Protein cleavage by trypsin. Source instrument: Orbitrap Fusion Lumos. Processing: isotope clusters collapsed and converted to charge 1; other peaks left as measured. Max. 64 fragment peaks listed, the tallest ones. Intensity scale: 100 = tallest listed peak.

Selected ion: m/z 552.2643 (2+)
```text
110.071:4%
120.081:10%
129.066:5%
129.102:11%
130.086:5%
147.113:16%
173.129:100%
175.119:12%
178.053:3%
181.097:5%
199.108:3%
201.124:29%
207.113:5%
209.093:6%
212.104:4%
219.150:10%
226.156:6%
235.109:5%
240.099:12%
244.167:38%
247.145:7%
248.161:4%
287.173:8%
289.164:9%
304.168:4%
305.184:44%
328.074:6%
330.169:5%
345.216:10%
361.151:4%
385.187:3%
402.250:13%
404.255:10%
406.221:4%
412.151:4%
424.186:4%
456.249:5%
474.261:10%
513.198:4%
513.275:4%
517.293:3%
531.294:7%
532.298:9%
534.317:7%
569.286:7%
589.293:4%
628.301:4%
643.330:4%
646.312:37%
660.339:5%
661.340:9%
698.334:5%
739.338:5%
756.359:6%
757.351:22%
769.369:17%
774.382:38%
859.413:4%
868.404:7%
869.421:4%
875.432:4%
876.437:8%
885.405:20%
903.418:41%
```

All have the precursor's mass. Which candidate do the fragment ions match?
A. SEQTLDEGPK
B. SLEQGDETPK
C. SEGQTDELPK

B, peptide SLEQGDETPK. A count of matched b and y ions gives 2 for A, 9 for B and 2 for C.

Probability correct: 99%
Peak identities: 147.113 [y1 +K], 244.167 [y2 +P], 345.216 [y3 +T], 474.261 [y4 +E], 589.293 [y5 +D], 646.312 [y6 +G], 774.382 [y7 +Q], 903.418 [y8 +E], 201.124 [b2 +SL], 330.169 [b3 +E], 129.102 [y1-H2O], 130.086 [y1-NH3], 226.156 [y2-H2O], 456.249 [y4-H2O], 628.301 [y6-H2O], 756.359 [y7-H2O], 757.351 [y7-NH3], 885.405 [y8-H2O], 173.129 [a2], 181.097 [int TP-H2O], 199.108 [int TP]